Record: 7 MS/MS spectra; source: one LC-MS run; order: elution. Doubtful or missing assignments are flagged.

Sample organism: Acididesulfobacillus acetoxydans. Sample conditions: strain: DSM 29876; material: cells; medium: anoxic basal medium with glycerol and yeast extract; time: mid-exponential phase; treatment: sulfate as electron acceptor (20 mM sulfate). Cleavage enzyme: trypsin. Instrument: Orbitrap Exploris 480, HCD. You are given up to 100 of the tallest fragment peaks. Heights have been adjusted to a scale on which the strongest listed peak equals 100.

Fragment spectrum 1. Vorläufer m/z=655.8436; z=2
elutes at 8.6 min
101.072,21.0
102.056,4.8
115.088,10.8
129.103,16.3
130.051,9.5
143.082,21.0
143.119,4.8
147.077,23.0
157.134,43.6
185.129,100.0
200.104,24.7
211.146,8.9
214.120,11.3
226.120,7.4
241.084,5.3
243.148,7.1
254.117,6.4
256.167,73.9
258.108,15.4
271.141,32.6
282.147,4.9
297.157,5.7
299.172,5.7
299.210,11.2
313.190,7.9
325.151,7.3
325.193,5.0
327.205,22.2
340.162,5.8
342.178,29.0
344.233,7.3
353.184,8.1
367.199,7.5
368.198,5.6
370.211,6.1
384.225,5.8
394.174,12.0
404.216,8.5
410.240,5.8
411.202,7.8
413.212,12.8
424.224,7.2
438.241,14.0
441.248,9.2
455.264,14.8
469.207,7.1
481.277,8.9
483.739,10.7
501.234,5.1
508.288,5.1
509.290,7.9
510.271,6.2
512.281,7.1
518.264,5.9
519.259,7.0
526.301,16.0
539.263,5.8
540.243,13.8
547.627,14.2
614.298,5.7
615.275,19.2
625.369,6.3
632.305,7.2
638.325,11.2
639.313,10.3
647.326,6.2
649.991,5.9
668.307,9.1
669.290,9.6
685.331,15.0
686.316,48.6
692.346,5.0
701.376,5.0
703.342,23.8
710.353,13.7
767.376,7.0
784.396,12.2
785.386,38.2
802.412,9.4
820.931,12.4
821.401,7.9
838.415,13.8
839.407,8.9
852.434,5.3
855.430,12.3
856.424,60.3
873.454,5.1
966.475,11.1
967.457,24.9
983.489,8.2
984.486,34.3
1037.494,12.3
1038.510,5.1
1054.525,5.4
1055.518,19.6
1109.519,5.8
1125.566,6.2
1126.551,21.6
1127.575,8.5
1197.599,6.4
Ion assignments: 185.129 = b2 | 256.167 = b3 | 856.424 = y8 | 686.316 = y6 | 157.134 = a2 | 785.386 = y7 | 984.486 = y9 | 271.141 = internal AAQ | 342.178 = internal AAAQ | 967.457 = y9-NH3 | 200.104 = internal AQ | 147.077 = y1 | 327.205 = b4 | 1126.551 = y11 | 101.072 = immonium Q | 143.082 = internal AA | 1055.518 = y10 | 615.275 = y5 | 526.301 = b6 | 258.108 = y2-H2O | 455.264 = b5 | 438.241 = b5-NH3 | 838.415 = y8-H2O | 1037.494 = y10-H2O | 214.120 = internal AAA | 299.210 = a4 | 966.475 = y9-H2O | 115.088 = internal AA-CO | 483.739 = y9-H2O²⁺ | 669.290 = y6-NH3 | 130.051 = y1-NH3 | 668.307 = y6-H2O | 404.216 = y3 | 411.202 = internal AN(-17.03)NK | 243.148 = internal NK | 469.207 = internal N(-17.03)NKE | 767.376 = y7-H2O | 519.259 = y10-H2O²⁺ | 1197.599 = y12 | 625.369 = b7 | 647.326 = p-NH3²⁺ | 370.211 = internal AQAV | 518.264 = y4 | 340.162 = internal N(-17.03)NK | 1109.519 = y11-NH3 | 299.172 = internal QAV | 501.234 = y4-NH3 | 508.288 = b6-H2O | 102.056 = immonium E
Best match: LAAAQAVAN(-17.03)NKEQ [0.55]; or LAAAQAVANN(-17.03)KEQ [0.15]

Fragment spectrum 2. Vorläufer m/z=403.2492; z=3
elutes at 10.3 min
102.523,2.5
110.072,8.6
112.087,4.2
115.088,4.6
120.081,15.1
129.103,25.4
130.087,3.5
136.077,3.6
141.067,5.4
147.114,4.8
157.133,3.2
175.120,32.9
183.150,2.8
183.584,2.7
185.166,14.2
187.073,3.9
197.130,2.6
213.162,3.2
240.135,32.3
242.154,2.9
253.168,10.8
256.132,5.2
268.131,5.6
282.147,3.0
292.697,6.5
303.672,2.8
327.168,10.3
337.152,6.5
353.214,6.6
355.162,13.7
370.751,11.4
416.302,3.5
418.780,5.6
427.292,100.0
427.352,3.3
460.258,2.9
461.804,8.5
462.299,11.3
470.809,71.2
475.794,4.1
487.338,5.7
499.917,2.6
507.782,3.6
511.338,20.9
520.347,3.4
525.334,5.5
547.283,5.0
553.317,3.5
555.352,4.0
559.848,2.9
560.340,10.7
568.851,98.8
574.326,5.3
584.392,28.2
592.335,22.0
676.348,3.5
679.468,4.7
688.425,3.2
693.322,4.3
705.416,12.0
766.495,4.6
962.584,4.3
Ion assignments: 427.292 = y7²⁺ | 568.851 = y10²⁺ | 175.120 = y1 | 584.392 = y5 | 511.338 = y9²⁺ | 355.162 = b4 | 370.751 = y6²⁺ | 560.340 = y10-NH3²⁺ | 327.168 = a4 | 461.804 = y8²⁺ | 337.152 = b4-H2O | 292.697 = y5²⁺ | 487.338 = y4 | 418.780 = y7-NH3²⁺ | 268.131 = b3-H2O | 112.087 = immonium R-NH3 | 187.073 = b2 | 416.302 = y3 | 559.848 = y10-H2O²⁺ | 303.672 = b6-H2O²⁺
Best match: ADVS(-18.01)LRPALKR [0.35]; or AD(-18.01)VSLRPALKR [0.15]

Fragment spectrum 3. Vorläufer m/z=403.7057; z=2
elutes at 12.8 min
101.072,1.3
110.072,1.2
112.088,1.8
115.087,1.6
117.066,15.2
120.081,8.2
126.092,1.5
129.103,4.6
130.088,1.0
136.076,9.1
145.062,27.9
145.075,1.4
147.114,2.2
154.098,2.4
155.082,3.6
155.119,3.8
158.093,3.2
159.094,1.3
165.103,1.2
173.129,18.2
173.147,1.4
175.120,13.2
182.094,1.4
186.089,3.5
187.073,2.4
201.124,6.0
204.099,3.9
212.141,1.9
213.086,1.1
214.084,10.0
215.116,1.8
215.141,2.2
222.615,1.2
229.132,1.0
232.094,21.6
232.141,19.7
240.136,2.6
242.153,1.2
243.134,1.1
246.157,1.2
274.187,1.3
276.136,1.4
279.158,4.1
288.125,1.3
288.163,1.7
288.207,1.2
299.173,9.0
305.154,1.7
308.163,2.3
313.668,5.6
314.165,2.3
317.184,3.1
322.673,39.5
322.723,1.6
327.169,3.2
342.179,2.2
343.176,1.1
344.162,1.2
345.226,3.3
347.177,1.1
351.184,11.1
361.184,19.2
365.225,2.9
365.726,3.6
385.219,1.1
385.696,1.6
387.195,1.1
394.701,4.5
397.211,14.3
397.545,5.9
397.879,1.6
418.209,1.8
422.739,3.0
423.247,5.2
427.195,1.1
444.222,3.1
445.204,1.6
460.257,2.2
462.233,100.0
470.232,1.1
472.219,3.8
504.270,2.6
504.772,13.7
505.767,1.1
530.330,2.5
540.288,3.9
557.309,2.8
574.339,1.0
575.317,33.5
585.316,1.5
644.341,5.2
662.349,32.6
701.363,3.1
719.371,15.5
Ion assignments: 462.233 = y4 | 322.673 = y6-H2O²⁺ | 575.317 = y5 | 662.349 = y6 | 145.062 = b2 | 232.094 = b3 | 232.141 = y2 | 361.184 = y3 | 173.129 = internal SL-CO | 719.371 = y7 | 117.066 = a2 | 175.120 = y1 | 351.184 = y7-H2O²⁺ | 214.084 = b3-H2O | 201.124 = internal SL | 644.341 = y6-H2O | 394.701 = p-H2O²⁺ | 279.158 = y5-H2O²⁺ | 204.099 = a3 | 158.093 = y1-NH3 | 327.169 = b4-H2O | 444.222 = y4-H2O | 701.363 = y7-H2O | 557.309 = y5-H2O | 187.073 = internal EG | 215.141 = internal LT | 112.088 = immonium R-NH3 | 215.116 = y2-NH3 | 288.163 = y5²⁺ | 445.204 = y4-NH3 | 222.615 = y4-H2O²⁺ | 344.162 = y3-NH3 | 343.176 = y3-H2O
Best match: SGSLTEGR [0.99]

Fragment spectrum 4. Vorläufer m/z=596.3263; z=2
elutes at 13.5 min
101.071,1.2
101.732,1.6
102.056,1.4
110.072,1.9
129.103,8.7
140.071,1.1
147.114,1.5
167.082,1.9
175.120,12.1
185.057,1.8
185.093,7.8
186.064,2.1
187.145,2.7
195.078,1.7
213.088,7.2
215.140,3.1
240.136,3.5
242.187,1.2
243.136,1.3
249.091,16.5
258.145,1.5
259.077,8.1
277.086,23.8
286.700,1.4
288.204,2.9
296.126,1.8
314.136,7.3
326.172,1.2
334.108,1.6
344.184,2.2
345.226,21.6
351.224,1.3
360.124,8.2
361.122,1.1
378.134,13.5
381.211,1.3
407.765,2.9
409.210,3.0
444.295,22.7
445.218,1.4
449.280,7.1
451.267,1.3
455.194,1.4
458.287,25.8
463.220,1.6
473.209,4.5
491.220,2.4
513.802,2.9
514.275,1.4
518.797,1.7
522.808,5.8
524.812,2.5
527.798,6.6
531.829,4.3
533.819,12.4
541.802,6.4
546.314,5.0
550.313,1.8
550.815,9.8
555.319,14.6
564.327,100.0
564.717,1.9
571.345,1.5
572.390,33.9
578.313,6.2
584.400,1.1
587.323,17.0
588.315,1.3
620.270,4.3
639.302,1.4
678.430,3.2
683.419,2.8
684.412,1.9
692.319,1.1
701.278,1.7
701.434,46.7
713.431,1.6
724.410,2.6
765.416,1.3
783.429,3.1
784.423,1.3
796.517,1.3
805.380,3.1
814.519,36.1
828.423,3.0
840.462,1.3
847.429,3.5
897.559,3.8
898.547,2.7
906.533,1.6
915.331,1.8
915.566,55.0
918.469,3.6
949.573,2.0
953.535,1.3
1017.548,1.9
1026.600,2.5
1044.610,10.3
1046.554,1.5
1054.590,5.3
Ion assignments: 564.327 = p-CH4SO²⁺ | 915.566 = y8 | 701.434 = y6 | 814.519 = y7 | 572.390 = y5 | 458.287 = y8²⁺ | 277.086 = b2 | 444.295 = y4 | 345.226 = y3 | 587.323 = p-H2O²⁺ | 249.091 = a2 | 378.134 = b3 | 175.120 = y1 | 1044.610 = y9 | 360.124 = b3-H2O | 259.077 = b2-H2O | 314.136 = b3-CH4SO | 213.088 = b2-CH4SO | 449.280 = y8-H2O²⁺ | 522.808 = y9²⁺ | 473.209 = b4-H2O | 897.559 = y8-H2O | 847.429 = b7 | 240.136 = internal EK-H2O | 215.140 = internal TL | 783.429 = b7-CH4SO | 513.802 = y9-H2O²⁺ | 407.765 = y7²⁺ | 288.204 = y2 | 683.419 = y6-H2O | 898.547 = y8-NH3 | 187.145 = internal TL-CO | 1026.600 = y9-H2O | 491.220 = b4 | 344.184 = internal ETL | 684.412 = y6-NH3 | 258.145 = internal EK | 102.056 = immonium E | 286.700 = y5²⁺ | 351.224 = y6²⁺ | 243.136 = internal LE | 953.535 = b9-CH4SO | 326.172 = internal ETL-H2O
Best match: M(+15.99)ETLEKVGLR [0.99]

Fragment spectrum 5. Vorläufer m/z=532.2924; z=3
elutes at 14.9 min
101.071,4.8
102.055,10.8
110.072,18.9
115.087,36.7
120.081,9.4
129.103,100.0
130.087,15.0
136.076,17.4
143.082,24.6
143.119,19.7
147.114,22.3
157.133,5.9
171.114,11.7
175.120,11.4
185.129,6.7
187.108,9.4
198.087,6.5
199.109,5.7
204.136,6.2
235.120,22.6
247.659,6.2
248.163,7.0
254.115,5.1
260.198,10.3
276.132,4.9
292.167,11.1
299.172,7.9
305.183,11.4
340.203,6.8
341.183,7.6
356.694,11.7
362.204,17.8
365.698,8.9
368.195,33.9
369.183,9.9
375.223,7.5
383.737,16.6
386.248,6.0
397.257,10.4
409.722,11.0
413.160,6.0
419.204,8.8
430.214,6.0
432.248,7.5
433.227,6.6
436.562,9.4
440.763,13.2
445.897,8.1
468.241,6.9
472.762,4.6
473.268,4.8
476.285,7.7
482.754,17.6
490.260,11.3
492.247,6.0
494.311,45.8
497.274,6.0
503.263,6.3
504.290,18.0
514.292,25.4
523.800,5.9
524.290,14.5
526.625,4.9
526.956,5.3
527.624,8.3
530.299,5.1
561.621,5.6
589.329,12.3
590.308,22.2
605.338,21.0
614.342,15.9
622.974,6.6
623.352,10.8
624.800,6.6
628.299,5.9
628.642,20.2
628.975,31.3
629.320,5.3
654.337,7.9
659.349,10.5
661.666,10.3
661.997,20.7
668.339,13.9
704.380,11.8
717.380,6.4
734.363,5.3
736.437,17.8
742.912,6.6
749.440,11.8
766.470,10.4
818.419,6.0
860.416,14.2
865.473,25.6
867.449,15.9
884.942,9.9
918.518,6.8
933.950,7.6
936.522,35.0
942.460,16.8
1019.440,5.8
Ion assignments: 129.103 = y1-H2O | 494.311 = y4 | 936.522 = y8 | 368.195 = b4 | 865.473 = y7 | 147.114 = y1 | 605.338 = y5-H2O | 110.072 = immonium H | 736.437 = y6 | 136.076 = immonium Y | 614.342 = y10²⁺ | 130.087 = y1-NH3 | 524.290 = y9-NH3²⁺ | 668.339 = b12²⁺ | 356.694 = b7-H2O²⁺ | 102.055 = immonium E | 623.352 = y5 | 659.349 = b6 | 397.257 = y3 | 260.198 = y2 | 365.698 = b7²⁺ | 918.518 = y8-H2O | 198.087 = b2 | 247.659 = y4²⁺ | 430.214 = b8²⁺ | 492.247 = internal YKAE | 523.800 = y9-H2O²⁺ | 526.956 = p-NH3³⁺ isotope | 526.625 = p-NH3³⁺ | 101.071 = a1
Best match: QS(-18.01)AVYKAEIEPHLK [0.70]

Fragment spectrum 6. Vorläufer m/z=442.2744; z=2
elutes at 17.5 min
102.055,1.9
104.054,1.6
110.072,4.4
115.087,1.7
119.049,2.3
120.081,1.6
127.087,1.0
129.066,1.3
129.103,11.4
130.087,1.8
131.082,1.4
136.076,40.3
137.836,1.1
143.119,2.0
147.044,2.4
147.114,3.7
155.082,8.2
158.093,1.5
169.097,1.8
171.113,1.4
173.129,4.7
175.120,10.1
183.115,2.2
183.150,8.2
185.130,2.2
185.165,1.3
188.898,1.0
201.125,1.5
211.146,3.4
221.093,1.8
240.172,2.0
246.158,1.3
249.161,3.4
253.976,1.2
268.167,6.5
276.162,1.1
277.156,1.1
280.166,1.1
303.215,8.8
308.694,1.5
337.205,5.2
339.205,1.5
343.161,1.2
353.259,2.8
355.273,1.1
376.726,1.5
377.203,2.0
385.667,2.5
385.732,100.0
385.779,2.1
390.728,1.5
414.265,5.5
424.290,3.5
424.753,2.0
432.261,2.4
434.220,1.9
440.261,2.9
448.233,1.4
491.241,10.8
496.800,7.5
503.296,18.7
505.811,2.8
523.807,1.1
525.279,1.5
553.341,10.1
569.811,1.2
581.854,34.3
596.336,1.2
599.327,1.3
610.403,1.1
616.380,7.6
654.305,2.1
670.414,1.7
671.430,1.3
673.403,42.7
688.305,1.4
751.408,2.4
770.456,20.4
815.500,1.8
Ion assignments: 385.732 = y7²⁺ | 673.403 = y6 | 770.456 = y7 | 503.296 = y4 | 175.120 = y1 | 303.215 = y2 | 155.082 = internal PG | 183.150 = a2 | 616.380 = y5 | 268.167 = b3 | 337.205 = y6²⁺ | 211.146 = b2 | 432.261 = y3 | 185.130 = internal IA | 240.172 = a3 | 143.119 = internal GI-CO | 102.055 = immonium E | 376.726 = y7-H2O²⁺ | 158.093 = y1-NH3 | 339.205 = internal PGIA | 308.694 = y5²⁺ | 171.113 = internal GI | 127.087 = internal PG-CO
Best match: LPGIAEKR [0.99]

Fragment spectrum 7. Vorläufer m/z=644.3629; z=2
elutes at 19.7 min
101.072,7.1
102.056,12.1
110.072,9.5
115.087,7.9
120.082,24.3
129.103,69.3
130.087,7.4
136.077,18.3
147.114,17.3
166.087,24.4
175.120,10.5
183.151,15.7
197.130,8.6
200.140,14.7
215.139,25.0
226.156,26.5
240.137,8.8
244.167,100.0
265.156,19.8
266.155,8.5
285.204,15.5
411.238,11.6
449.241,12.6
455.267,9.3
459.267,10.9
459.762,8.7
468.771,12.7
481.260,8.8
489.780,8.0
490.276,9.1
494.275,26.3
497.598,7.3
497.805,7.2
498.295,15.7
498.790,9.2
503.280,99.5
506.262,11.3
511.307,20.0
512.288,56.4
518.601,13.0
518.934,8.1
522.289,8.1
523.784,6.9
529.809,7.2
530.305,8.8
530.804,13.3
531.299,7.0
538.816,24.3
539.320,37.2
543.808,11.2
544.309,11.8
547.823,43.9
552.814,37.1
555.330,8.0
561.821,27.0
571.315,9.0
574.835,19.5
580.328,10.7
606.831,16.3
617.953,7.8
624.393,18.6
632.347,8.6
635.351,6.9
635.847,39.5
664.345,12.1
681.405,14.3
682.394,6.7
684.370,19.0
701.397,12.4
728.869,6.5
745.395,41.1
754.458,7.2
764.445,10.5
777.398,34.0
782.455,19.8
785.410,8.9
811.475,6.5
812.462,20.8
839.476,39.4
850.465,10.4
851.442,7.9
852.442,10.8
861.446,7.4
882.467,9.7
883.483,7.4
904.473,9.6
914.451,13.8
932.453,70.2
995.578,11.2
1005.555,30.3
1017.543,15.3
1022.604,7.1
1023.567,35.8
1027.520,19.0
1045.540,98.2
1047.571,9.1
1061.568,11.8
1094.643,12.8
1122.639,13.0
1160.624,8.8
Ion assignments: 503.280 = b10-H2O²⁺ | 512.288 = b10²⁺ | 635.847 = p-NH3²⁺ | 839.476 = b8 | 552.814 = b11-H2O²⁺ | 1023.567 = b10 | 1005.555 = b10-H2O | 561.821 = b11²⁺ | 494.275 = b4-NH3 | 166.087 = y1 | 120.082 = immonium F | 511.307 = b4 | 782.455 = b7 | 265.156 = y2 | 624.393 = b5 | 285.204 = b2 | 681.405 = b6 | 1122.639 = b11 | 1094.643 = a11 | 468.771 = b9²⁺ | 449.241 = y4 | 102.056 = immonium E | 664.345 = y7 | 411.238 = b8-H2O²⁺ | 506.262 = y5 | 764.445 = b7-H2O | 459.762 = b9-H2O²⁺ | 754.458 = a7 | 635.351 = p-H2O²⁺
Best match: RKPELGTGPSVF [0.99]